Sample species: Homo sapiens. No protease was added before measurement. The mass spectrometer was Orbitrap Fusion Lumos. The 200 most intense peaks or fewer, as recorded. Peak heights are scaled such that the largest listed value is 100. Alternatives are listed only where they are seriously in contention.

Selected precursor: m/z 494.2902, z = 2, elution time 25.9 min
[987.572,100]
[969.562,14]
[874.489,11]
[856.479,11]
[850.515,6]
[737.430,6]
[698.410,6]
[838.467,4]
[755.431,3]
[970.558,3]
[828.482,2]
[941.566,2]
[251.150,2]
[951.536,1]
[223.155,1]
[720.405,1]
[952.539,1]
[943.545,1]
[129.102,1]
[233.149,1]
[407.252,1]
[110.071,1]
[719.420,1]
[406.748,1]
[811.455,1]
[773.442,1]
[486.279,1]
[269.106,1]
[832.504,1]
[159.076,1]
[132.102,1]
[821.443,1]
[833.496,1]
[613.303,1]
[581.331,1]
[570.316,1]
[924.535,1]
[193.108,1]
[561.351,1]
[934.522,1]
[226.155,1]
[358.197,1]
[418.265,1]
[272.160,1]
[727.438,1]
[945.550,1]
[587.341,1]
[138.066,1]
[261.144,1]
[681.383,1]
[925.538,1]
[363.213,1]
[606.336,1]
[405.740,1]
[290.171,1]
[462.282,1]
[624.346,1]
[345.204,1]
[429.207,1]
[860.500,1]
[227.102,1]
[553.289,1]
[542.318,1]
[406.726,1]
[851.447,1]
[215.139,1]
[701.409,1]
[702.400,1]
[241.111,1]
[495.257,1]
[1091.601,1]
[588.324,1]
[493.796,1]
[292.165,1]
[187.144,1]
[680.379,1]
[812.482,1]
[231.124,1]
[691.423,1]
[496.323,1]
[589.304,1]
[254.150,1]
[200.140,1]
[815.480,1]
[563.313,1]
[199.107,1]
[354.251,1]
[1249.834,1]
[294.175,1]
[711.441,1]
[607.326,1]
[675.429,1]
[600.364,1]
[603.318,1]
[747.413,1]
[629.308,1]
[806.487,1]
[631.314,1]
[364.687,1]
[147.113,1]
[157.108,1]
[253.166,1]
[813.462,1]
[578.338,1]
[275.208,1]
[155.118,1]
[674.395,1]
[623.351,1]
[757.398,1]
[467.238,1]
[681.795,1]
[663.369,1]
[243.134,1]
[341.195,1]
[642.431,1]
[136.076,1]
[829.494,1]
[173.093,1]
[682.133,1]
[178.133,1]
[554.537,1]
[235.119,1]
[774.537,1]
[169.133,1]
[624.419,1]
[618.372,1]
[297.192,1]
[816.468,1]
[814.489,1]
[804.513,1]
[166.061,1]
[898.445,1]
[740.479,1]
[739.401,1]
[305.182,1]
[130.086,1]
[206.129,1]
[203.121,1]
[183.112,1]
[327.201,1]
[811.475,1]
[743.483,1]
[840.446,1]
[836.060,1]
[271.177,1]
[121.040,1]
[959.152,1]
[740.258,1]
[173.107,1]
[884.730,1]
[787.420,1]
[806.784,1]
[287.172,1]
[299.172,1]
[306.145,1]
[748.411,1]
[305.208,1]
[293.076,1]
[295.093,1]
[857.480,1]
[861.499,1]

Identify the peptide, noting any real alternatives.
HLRYKGTL [99%]

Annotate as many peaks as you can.
132.102 (y1 +L), 233.149 (y2 +T), 290.171 (y3 +G), 418.265 (y4 +K), 581.331 (y5 +Y), 737.430 (y6 +R), 850.515 (y7 +L), 251.150 (b2 +HL), 407.252 (b3 +R), 570.316 (b4 +Y), 698.410 (b5 +K), 755.431 (b6 +G), 856.479 (b7 +T), 215.139 (y2-H2O), 272.160 (y3-H2O), 563.313 (y5-H2O), 719.420 (y6-H2O), 720.405 (y6-NH3), 832.504 (y7-H2O), 553.289 (b4-NH3), 681.383 (b5-NH3), 341.195 (b5-NH3^2+), 838.467 (b7-H2O), 223.155 (a2), 542.318 (a4), 727.438 (a6), 828.482 (a7), 987.572 (p), 287.172 (internal-KGT), 561.351 (internal-LRYK), 110.071 (H immonium), 136.076 (Y immonium), 857.480 (b7 isotope)

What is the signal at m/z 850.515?
The peak at m/z 850.515 is assigned to y7, which represents the last 7 residues (LRYKGTL), charge 1+.

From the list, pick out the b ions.
b2, b3, b4, b5, b6 and b7.

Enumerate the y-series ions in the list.
y1, y2, y3, y4, y5, y6 and y7.

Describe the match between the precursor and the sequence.
Expected m/z 494.2904; deviation -0.3 ppm.